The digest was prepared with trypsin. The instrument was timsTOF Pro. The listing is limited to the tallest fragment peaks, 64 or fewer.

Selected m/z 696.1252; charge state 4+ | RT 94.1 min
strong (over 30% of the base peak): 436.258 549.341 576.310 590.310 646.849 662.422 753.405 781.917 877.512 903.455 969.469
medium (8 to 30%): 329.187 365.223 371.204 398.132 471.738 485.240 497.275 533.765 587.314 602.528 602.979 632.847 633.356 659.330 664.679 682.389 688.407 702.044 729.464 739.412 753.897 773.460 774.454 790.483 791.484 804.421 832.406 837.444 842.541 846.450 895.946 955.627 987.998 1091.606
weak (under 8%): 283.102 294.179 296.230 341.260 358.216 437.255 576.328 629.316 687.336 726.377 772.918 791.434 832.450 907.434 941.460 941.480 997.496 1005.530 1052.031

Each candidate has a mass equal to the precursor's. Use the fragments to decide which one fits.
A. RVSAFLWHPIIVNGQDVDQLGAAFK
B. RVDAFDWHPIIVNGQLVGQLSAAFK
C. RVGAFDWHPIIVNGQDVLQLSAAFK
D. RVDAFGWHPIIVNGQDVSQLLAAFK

Pick D, RVDAFGWHPIIVNGQDVSQLLAAFK. The matched b and y ions number 3 for A, 5 for B, 14 for C and 20 for D.

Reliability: 0.99
Assignments: 646.849 [b11^2], 877.512 [y8], 903.455 [b16^2], 590.310 [b10^2], 662.422 [y6], 549.341 [y5], 969.469 [b8], 436.258 [y4], 753.405 [b13^2], 781.917 [b14^2], 832.406 [b7], 837.444 [b15-NH3^2], 1091.606 [y10], 485.240 [b8^2], 664.679 [b18^3], 804.421 [y22^3], 365.223 [y3], 790.483 [y7], 987.998 [b18-NH3^2], 371.204 [b3], 533.765 [b9^2], 773.460 [y7-NH3], 1052.031 [b19-NH3^2], 772.918 [b14-H2O^2], 629.316 [b6-NH3], 941.480 [a8], 294.179 [y2]